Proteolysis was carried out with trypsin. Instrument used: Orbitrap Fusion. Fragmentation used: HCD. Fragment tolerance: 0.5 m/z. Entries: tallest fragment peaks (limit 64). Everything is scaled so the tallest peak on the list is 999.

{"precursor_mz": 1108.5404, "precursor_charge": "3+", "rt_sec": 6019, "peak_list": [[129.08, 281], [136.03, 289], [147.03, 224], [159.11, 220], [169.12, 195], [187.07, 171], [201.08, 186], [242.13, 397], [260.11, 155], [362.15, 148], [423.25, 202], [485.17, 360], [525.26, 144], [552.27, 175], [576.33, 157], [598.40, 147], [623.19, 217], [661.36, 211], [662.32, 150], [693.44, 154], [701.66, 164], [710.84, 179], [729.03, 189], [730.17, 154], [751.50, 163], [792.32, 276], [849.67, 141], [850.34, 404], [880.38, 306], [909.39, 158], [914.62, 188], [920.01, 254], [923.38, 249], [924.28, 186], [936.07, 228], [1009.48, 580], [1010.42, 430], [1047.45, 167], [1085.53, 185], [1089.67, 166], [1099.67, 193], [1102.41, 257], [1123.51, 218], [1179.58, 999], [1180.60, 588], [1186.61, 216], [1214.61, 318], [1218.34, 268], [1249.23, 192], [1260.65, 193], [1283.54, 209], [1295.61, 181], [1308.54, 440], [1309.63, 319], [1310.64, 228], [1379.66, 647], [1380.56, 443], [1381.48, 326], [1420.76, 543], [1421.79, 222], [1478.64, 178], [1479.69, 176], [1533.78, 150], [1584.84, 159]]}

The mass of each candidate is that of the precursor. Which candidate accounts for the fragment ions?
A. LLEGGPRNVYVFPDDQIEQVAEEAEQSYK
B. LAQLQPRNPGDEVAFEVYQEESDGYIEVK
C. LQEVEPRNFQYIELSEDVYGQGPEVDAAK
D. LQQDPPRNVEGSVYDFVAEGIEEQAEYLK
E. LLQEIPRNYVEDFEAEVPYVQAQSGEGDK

D (LQQDPPRNVEGSVYDFVAEGIEEQAEYLK). How many b and y ions match? 5 for A, 3 for B, 7 for C, 21 for D and 5 for E.

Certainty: 99%
Annotation:
y10: 1179.58
y12: 1379.66
y10 M+1: 1180.60
y8: 1009.48
y12 M+1: 1380.56
y11: 1308.54
y8 M+1: 1010.42
b15(2+): 850.34
b2: 242.13
b4: 485.17
y11 M+1: 1309.63
y7: 880.38
immonium Y: 136.03
y1-18: 129.08
b14(2+): 792.32
b16(2+): 923.38
y1: 147.03
y5: 623.19
b6-18 or b12(2+): 661.36
y3: 423.25
b16-18(2+): 914.62
b13(2+): 710.84
y13: 1478.64
y13 M+1: 1479.69
y4: 552.27
y6: 751.50
y2: 260.11
b9(2+): 525.26